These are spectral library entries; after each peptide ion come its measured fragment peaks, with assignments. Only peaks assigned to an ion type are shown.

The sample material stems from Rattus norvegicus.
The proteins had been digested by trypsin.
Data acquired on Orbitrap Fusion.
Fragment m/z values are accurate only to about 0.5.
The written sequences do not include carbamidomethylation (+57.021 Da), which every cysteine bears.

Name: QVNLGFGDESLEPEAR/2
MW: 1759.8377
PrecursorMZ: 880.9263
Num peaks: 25
157.03 17 y(1)-H2O
175.15 47 y(1)
200.14 79 a(2)
210.03 28 b(2)-H2O
211.01 37 b(2)-NH3
228.08 41 b(2)
246.14 52 y(2)
324.16 26 b(3)-H2O
325.17 88 b(3)-NH3
342.05 17 b(3)
438.21 15 b(4)-NH3
455.23 26 b(4)
472.25 99 y(4)
473.19 35 y(4) 13C
495.18 14 b(5)-NH3
601.11 16 y(5)
688.35 100 a(7)
801.44 22 y(7)
930.35 34 y(8)
931.39 21 y(8) 13C
1102.44 62 y(10)
1103.38 34 y(10) 13C
1249.59 16 y(11)
1306.48 60 y(12)
1307.54 43 y(12) 13C
Estimated probability: 99%